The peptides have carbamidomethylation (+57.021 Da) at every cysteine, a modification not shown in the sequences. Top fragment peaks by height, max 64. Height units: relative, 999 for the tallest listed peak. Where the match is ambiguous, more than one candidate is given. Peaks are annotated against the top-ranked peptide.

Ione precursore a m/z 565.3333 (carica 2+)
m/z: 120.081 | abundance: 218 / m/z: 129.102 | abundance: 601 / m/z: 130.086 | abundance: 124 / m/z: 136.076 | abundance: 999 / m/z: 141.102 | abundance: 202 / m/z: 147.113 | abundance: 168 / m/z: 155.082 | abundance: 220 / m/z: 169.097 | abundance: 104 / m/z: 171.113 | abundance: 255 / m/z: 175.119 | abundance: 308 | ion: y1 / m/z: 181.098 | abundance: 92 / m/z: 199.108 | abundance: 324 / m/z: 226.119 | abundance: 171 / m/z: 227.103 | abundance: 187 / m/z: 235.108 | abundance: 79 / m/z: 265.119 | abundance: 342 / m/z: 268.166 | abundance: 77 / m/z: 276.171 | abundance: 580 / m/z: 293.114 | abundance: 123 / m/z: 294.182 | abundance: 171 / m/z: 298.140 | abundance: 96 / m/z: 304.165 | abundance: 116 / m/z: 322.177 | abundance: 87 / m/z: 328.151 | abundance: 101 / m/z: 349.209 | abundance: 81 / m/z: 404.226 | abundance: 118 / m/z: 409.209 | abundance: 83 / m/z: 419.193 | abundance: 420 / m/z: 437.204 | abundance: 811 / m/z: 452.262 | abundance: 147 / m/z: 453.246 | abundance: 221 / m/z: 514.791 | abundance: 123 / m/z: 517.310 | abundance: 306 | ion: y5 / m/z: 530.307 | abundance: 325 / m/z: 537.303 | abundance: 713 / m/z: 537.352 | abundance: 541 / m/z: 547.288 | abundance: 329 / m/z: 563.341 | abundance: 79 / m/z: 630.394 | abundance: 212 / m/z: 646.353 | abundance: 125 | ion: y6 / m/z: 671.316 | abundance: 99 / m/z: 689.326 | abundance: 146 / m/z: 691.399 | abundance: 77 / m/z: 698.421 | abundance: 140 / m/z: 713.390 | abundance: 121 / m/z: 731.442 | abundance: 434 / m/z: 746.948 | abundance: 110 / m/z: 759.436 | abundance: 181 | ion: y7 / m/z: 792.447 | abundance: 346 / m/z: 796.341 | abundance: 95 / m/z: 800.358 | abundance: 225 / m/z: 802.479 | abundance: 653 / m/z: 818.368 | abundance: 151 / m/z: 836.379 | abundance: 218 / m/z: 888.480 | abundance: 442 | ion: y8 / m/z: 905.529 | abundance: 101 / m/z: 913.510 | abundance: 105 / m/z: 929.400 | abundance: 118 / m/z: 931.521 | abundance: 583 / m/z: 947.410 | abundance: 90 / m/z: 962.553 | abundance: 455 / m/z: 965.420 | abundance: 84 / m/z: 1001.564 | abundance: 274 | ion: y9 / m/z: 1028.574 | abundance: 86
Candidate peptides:
- KLELEAAVTR, 0.90
Monoisotopic mass: 1128.6503 Da | Precursor error: +1.6 ppm | Intensity explained: 10% | Backbone bonds with an ion: 6 of 9 | Neutral mass: 1128.652 Da | Residues the ladder does not order: A6-T9
Likely co-fragmented peptide: APGLTQTLTTK (2+, m/z 565.82): 147.113 = y1, 169.097 = b2, 226.119 = b3, 349.209 = y3, 563.341 = y5, 691.399 = y6, 792.447 = y7, 905.529 = y8, 962.553 = y9

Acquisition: The sample comes from Homo sapiens. Sample conditions: strain: HEK293; material: immunoprecipitated MAVS protein gel band; genotype: MAVS overexpression (plasmid transfection); time: 24 h after transfection; extract: MAVS immunoprecipitation, in-gel trypsin digest. The peptides come from proteins digested with trypsin. Acquisition details: instrument Orbitrap Exploris 480, fragmentation HCD.